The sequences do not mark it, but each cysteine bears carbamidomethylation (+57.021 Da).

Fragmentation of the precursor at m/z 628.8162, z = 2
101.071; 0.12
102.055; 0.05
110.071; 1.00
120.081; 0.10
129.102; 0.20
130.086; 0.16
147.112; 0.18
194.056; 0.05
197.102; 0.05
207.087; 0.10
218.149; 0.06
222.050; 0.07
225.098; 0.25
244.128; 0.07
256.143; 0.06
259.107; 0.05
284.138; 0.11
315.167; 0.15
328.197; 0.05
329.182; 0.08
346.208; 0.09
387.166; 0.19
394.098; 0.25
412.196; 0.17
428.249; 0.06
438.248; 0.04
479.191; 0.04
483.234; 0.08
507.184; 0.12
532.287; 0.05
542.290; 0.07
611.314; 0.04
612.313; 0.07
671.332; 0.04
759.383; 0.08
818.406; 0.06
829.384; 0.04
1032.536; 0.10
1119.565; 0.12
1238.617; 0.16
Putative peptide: HSTIFENLAN[Ammonia-loss]K
Match probability: 0.75
Peaks accounted for: 102.055 is E immonium, 110.071 is H immonium, 120.081 is F immonium, 129.102 is y1-H2O+, 130.086 is y1-NH3+, 147.112 is y1+, 197.102 is a2+, 207.087 is b2-H2O+, 225.098 is b2+, 244.128 is y2+, 315.167 is y3+, 428.249 is y4+, 542.290 is y5+, 671.332 is y6+, 818.406 is y7+, 829.384 is b7+, 1032.536 is y9+, 1119.565 is y10+

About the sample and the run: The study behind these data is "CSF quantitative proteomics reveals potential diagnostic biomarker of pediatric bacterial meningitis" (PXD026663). Organism of origin: Homo sapiens. Digestion: trypsin. Instrument: Q Exactive. Where isotope peaks gave a fragment's charge, it was converted to its singly charged m/z.